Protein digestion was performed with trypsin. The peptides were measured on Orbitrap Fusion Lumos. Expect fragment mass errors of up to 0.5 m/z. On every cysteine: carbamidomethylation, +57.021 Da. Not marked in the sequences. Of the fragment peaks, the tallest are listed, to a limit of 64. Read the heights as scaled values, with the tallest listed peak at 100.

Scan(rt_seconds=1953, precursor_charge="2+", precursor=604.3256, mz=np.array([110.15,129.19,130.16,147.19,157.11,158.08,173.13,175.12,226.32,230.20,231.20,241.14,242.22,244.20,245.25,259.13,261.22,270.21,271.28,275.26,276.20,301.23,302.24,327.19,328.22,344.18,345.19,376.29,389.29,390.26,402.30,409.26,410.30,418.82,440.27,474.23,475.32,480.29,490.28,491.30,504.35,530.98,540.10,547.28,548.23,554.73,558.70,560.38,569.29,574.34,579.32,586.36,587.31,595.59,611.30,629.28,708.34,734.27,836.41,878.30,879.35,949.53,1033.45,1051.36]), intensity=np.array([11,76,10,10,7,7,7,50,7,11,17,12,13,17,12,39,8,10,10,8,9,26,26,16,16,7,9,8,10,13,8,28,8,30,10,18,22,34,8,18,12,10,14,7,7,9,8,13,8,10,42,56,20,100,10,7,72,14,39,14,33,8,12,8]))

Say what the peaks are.
110.15 [Imm-H]; 157.11 [y1-H2O]; 158.08 [y1-NH3]; 175.12 [y1]; 231.20 [a2]; 241.14 [b2-H2O]; 259.13 [b2]; 344.18 [a3]; 409.26 [y3]; 410.30 [y3 iso1]; 418.82 [y7²⁺]; 475.32 [y8²⁺]; 480.29 [y4]; 540.10 [y9²⁺]; 579.32 [y5]; 595.59 [precursor-H2O²⁺]; 611.30 [b5-H2O]; 629.28 [b5]; 708.34 [y6]; 836.41 [y7]; 949.53 [y8]; 1033.45 [b9]

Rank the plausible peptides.
EEIKEVAPHR, probability 99%

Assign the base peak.
m/z 595.59 represents precursor-H2O²⁺, namely the whole peptide after loss of water.

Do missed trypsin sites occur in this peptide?
No cut occurred after K4, so the count is 1.

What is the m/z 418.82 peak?
For m/z 418.82, the assignment is y7²⁺: the last 7 residues (KEVAPHR), charge 2+.